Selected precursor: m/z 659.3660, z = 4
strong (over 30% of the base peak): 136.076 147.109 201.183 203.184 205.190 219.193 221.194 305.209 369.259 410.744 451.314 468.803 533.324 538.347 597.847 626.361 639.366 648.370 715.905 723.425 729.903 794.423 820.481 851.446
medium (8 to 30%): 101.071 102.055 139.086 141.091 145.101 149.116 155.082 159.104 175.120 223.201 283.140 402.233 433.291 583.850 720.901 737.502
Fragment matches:
451.314 y1 +K[iTRAQ8plex]
538.347 y2 +S
723.425 y4 +GQ
820.481 y5 +P
410.744 y5++
737.502 b1 +[iTRAQ8plex]-K[iTRAQ8plex]
369.259 b1++
433.291 b2++ +Q
468.803 b3++ +A
533.324 b4++ +E
597.847 b5++ +E
648.370 b6++ +T
729.903 b7++ +Y
794.423 b8++ +E
851.446 b9++ +N
402.233 y5-NH3++
639.366 b6-H2O++
720.901 b7-H2O++
155.082 internal PG
283.140 internal PGQ
101.071 imm. Q
102.055 imm. E
136.076 imm. Y
305.209 tag ion
Best candidate: [iTRAQ8plex]-K[iTRAQ8plex]QAEETYENIPGQSK[iTRAQ8plex] - very strong, 99%
Mods: an iTRAQ 8-plex tag on the N-terminus, an iTRAQ 8-plex tag on K1 and an iTRAQ 8-plex tag on K15
Error: -3.0 ppm
Matched intensity: 69%
Bonds covered: 13 of 14
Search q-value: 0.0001
Source protein: Importin-5 (IPO5, A0A452F3M1)
Organism: Capra hircus
Neutral mass: 2633.435 Da
Residues whose order the peaks leave open: G12-Q13

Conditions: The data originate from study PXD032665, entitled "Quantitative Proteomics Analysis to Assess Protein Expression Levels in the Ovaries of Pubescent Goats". The sample material stems from Capra hircus. Recorded for this sample: strain: Anhui white goat; material: ovary; itraq mix: prepubertal and pubertal ovaries. The protease used was trypsin. Note that the instrument was Q Exactive HF.